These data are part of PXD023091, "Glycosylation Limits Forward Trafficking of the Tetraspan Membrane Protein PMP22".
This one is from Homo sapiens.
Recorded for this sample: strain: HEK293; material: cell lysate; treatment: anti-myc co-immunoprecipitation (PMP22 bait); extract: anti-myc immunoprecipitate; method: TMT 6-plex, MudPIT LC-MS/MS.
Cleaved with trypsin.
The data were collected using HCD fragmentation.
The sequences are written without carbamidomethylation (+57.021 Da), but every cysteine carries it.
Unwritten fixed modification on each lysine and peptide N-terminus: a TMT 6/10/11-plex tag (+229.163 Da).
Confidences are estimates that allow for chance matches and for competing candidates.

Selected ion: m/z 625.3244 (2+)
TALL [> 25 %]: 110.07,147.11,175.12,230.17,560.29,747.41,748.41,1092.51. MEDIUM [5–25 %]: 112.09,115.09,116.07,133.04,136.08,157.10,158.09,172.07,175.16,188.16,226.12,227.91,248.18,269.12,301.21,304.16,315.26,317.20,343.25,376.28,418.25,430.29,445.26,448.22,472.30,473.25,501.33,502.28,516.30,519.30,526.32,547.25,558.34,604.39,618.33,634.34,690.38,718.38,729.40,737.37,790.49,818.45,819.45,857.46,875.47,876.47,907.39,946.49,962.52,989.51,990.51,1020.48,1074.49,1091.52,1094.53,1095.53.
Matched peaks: 175.12: y1, 304.16: y2, 907.39: y8, 343.25: b1, 430.29: b2, 501.33: b3, 558.34: b4, 718.38: b5, 946.49: b7, 158.09: y1-NH3, 315.26: a1, 690.38: a5, 112.09: imm. R-NH3, 133.04: imm. C(cam), 230.17: cleaved tag
Assignment: LSAGCVEER (prob. 0.99)
Mods: only the fixed ones | Molecular formula: C48[13C]4H89N14[15N]O18S | Precursor mass error: +0.6 ppm | Intensity explained: 33% | Bond coverage: 7 of 8 | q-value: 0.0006 | Measured neutral mass: 1248.634 Da | Stretches of unproven order: V6-E7